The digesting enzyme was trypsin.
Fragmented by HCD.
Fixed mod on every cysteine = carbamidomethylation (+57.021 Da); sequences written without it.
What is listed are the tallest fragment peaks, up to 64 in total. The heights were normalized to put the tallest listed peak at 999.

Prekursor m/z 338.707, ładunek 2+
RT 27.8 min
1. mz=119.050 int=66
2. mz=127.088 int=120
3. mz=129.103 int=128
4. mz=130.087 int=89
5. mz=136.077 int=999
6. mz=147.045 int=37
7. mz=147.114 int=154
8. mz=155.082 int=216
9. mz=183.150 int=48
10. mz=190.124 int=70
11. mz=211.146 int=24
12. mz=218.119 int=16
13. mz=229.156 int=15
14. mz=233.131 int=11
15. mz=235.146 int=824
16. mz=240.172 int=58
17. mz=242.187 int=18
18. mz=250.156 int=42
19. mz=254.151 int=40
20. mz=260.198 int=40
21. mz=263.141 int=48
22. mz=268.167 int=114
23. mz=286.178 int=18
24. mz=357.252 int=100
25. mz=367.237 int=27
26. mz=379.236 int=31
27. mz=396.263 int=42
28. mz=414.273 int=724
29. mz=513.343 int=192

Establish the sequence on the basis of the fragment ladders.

Charge 2+ and m/z 338.707 put the neutral mass of the precursor at 675.399 Da.

y ions in order from the C-terminus, measured from water plus a proton (19.018):
y1 147.114: +128.096 = K
y2 260.198: +113.084 = L/I
y3 357.252: +97.054 = P
y4 414.273: +57.021 = G
y5 513.343: +99.070 = V
Interval from the last y ion to the full peptide (MH+): 163.06 = Y

matched_peptide = YVGPLK; calculated_mass = 675.396 Da. These steps cannot tell L from I.

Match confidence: 0.99
Matched peaks:
  136.077 imm(Y)
  235.146 a2
  414.273 y4
  155.082 internal-GP
  513.343 y5
  147.114 y1
  129.103 y1-H2O
  127.088 internal-GP-CO
  268.167 internal-GPL
  357.252 y3
  130.087 y1-NH3
  263.141 b2
  183.150 internal-PL-CO
  396.263 y4-H2O
  254.151 internal-VGP
  260.198 y2
  367.237 internal-VGPL
  211.146 internal-PL
  242.187 y2-H2O